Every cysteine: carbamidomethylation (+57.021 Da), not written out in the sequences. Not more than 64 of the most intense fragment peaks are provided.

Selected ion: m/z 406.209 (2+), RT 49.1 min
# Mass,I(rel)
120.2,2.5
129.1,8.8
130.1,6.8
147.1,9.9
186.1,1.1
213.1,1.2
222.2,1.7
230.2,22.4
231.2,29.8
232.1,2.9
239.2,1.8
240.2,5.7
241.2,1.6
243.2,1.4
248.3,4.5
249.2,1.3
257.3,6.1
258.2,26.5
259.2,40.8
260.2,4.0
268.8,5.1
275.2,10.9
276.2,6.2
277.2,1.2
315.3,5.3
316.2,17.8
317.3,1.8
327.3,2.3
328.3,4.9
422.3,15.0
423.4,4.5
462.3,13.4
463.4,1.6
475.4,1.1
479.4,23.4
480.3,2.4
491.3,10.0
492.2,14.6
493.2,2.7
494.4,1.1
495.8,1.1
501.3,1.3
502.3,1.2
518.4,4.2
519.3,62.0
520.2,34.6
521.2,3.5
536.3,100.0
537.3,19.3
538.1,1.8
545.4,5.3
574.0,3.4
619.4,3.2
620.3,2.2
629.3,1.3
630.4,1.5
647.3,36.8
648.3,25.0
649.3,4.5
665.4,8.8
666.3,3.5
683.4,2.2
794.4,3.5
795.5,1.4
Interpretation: QFGGFQK
ID confidence: high, 99%
Formula: C38H54N10O10 | Monoisotopic mass: 810.4024 Da | Precursor neutral mass: 810.403 Da | Order not shown by the fragments: none
What each peak is: 536.3 = y5; 519.3 = b5-H2O or y5-NH3; 259.2 = b2-NH3; 647.3 = b6-H2O; 258.2 = y2-NH3 or b2-H2O; 479.4 = y4; 316.2 = b3-NH3; 422.3 = y3; 462.3 = y4-NH3; 275.2 = y2; 147.1 = y1; 129.1 = y1-H2O; 665.4 = b6; 257.3 = y2-H2O; 240.2 = y4++; 315.3 = b3-H2O; 268.8 = y5++; 248.3 = a2; 423.4 = y3 iso1; 120.2 = Imm-F; 480.3 = y4 iso1; 683.4 = y6; 463.4 = y4-NH3 iso1

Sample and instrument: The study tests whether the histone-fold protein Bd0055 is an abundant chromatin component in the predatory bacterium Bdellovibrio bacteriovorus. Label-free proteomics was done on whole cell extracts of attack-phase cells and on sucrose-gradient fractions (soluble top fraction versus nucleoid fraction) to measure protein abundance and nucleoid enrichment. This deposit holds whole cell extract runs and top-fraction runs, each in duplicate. Experimental condition: organism: Bdellovibrio bacteriovorus; material: cells; extract: sucrose gradient top fraction (soluble cytosolic proteins); method: LTQ Orbitrap Velos, CID, 120 min stepped gradient. Proteolysis was carried out with trypsin. Precursor fragmentation: CID. The fragment scans are low resolution (about ±0.5 m/z).